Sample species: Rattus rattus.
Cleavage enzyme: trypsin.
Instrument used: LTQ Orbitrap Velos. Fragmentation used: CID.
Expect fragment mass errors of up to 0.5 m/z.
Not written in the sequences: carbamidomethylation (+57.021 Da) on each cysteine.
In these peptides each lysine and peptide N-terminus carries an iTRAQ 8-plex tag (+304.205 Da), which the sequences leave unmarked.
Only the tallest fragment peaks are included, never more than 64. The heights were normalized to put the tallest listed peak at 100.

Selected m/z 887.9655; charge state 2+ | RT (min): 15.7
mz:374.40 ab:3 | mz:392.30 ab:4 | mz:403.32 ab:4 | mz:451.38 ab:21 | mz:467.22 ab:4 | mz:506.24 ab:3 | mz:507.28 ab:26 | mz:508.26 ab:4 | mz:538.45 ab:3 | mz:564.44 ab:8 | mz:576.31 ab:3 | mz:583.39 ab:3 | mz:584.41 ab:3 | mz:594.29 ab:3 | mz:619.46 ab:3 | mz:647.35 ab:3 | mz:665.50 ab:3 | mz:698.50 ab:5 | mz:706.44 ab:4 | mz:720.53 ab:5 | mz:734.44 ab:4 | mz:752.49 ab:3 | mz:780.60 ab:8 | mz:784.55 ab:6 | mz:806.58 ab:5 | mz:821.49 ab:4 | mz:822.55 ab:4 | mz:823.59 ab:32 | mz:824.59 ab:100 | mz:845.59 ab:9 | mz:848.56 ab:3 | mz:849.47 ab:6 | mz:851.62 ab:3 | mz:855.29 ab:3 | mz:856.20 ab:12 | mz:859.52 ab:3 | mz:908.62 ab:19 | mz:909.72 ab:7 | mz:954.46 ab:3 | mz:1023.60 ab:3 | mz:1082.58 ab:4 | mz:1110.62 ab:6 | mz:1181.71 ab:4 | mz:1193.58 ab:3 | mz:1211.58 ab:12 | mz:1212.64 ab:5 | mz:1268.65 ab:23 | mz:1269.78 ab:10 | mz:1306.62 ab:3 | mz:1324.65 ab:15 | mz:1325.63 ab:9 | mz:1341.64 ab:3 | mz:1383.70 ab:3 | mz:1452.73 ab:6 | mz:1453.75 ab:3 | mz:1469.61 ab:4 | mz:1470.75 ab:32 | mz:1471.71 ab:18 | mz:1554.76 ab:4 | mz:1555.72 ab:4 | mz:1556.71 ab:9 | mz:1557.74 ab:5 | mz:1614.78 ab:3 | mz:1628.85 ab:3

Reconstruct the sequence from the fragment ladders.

Charge 2+ and m/z 887.9655 put the neutral mass of the precursor at 1773.916 Da.

y ions read from the C-terminal end; the starting point is water plus a proton (19.018):
y1 451.38: +432.36 = K(+304.21)
y2 564.44: +113.06 = L/I
y4 821.49: +257.05 = a gap that fits A + W, or C(+57.02) + P, or E + Q, or R + T (order open)
y5 908.62: +87.13 = S
y6 1023.60: +114.98 = D
y7 1110.62: +87.02 = S
y8 1181.71: +71.09 = A
y9 1268.65: +86.94 = S
y10 1383.70: +115.05 = D
From the last y ion to the intact peptide (MH+): 391.22 = S with the terminal +304.21

b ladder, starting at 1.007 for a proton, read from the N-terminus:
b1 392.30: +391.29 = S with the terminal +304.21
b2 507.28: +114.98 = D
b3 594.29: +87.01 = S
b4 665.50: +71.21 = A
b5 752.49: +86.99 = S
b7 954.46: +201.97 = a gap that fits A + M, or D + S, or T + T (order open)
b8 1082.58: +128.12 = Q
b9 1211.58: +129.00 = E
b10 1324.65: +113.07 = L/I
The gap from the last b ion to the whole peptide (MH+, less water) is 432.26, which corresponds to K(+304.21)

For the matched peptide, SDSASDSQEIK, the calculated mass is 1773.921 Da. These steps cannot tell L from I.

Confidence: near certain, 99%
Interpreted peaks:
b1+: 392.30
y1+: 451.38
b2+: 507.28
b2+ M+1: 508.26
y2+: 564.44
b3-H2O+: 576.31
b3+: 594.29
b4-H2O+: 647.35
b4+: 665.50
b5-H2O+: 734.44
b5+: 752.49
y4+: 821.49
b6-H2O+: 849.47
y5+: 908.62
y5+ M+1: 909.72
b7+: 954.46
y6+: 1023.60
b8+: 1082.58
y7+: 1110.62
y8+: 1181.71
b9-H2O+: 1193.58
b9+: 1211.58
b9+ M+1: 1212.64
y9+: 1268.65
y9+ M+1: 1269.78
b10-H2O+: 1306.62
b10+: 1324.65
b10+ M+1: 1325.63
y10+: 1383.70